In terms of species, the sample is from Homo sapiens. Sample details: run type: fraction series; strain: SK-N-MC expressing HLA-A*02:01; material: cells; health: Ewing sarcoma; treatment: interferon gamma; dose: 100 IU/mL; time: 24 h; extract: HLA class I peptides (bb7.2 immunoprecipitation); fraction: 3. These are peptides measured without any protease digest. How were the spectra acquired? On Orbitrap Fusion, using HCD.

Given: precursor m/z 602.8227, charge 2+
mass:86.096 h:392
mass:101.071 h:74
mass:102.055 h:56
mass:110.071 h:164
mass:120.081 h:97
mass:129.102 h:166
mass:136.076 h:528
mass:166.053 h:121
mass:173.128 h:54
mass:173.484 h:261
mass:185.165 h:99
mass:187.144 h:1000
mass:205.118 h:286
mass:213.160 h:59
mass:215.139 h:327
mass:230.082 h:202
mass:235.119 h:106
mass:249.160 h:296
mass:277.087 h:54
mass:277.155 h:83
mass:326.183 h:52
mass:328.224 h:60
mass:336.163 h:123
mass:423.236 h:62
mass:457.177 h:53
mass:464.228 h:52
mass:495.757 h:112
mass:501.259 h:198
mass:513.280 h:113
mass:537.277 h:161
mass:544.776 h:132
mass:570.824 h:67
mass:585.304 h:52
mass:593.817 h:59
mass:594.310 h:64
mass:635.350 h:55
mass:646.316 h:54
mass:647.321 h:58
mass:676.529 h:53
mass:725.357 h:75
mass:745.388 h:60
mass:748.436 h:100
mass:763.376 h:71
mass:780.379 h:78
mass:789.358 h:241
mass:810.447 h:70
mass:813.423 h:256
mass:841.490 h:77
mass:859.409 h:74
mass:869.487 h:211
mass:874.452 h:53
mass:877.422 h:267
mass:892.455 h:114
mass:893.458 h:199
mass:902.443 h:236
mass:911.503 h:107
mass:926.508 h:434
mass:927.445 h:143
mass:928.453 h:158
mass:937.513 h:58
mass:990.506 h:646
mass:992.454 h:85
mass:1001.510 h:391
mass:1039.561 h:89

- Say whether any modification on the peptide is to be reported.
  Yes, record oxidation on M10.

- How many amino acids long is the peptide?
  Its length is 11 residues.

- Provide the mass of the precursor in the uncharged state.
  1203.631 Da, which is the difference m/z − 1.00728 multiplied by 2.

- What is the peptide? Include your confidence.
  TILNDRGVGM(ox)L
Match probability: 0.99
Other candidates: none

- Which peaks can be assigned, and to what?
  86.096  imm(L/I)
187.144  a(2)
215.139  b(2)
328.224  b(3)
336.163  y(3)
495.757  y(9) 2+
537.277  b(10) 2+
570.824  parent-CH4SO 2+
593.817  parent-H2O 2+
594.310  parent-NH3 2+
763.376  y(7)
813.423  y(8)-CH4SO
841.490  a(8)
859.409  y(8)-H2O
869.487  b(8)
877.422  y(8)
926.508  b(9)
990.506  y(9)
Another precursor seems to contribute: YIFGYHPHGI/2 at m/z 602.30, with b(2) 277.155, y(3) 326.183, y(4) 423.236, y(7) 780.379, y(8) 927.445